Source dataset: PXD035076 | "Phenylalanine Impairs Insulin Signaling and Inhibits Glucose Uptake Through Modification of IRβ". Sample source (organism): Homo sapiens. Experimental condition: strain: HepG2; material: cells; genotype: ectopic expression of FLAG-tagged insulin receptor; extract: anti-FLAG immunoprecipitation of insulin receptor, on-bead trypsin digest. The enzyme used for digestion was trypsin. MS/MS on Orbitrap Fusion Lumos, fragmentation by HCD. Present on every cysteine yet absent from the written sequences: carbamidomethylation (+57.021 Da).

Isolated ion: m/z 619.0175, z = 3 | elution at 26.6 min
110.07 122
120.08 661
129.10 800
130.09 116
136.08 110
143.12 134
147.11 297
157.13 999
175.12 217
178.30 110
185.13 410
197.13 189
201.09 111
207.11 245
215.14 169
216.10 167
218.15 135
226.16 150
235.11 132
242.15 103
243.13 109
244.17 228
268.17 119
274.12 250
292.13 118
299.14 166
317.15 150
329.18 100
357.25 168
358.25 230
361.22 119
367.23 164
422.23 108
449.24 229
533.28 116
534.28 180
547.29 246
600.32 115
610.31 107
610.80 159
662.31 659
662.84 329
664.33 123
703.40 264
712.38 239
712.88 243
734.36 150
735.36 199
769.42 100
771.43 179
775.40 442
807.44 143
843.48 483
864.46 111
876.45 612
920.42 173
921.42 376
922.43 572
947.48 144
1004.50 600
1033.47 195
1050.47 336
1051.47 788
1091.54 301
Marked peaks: 147.11 y1+ +K | 244.17 y2+ +P | 843.48 y7+ | 807.44 y14++ | 771.43 b7+ | 129.10 y1-H2O+ | 130.09 y1-NH3+ | 226.16 y2-H2O+ | 136.08 imm. Y
Suggested sequence: KIESIAELQPKPYNPK
P(correct): 0.90
Mods: none
Theoretical neutral mass: 1854.0251 Da
Intensity explained: 15%
Source protein: SLIT and NTRK-like protein 5 (SLITRK5, O94991)
Position in protein: 397-412
Measured neutral mass: 1854.031 Da